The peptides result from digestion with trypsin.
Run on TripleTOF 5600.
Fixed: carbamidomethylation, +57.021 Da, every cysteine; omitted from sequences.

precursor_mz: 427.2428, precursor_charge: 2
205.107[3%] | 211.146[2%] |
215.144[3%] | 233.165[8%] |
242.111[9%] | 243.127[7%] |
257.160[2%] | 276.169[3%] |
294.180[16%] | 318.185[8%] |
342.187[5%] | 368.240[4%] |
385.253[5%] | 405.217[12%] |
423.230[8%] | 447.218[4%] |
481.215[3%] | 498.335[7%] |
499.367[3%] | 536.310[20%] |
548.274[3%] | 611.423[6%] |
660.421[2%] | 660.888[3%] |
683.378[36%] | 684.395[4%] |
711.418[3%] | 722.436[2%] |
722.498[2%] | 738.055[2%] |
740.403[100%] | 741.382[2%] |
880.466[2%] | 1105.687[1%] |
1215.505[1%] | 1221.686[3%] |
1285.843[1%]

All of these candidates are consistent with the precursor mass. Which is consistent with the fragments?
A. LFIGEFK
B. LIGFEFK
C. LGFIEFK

It is C, LGFIEFK.

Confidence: high, 99%
Fragment annotation: y6 = 740.40, y5 = 683.38, y4 = 536.31, y2 = 294.18, y3-H2O = 405.22, b3 = 318.19, y3 = 423.23, y5++ = 342.19, y2-H2O = 276.17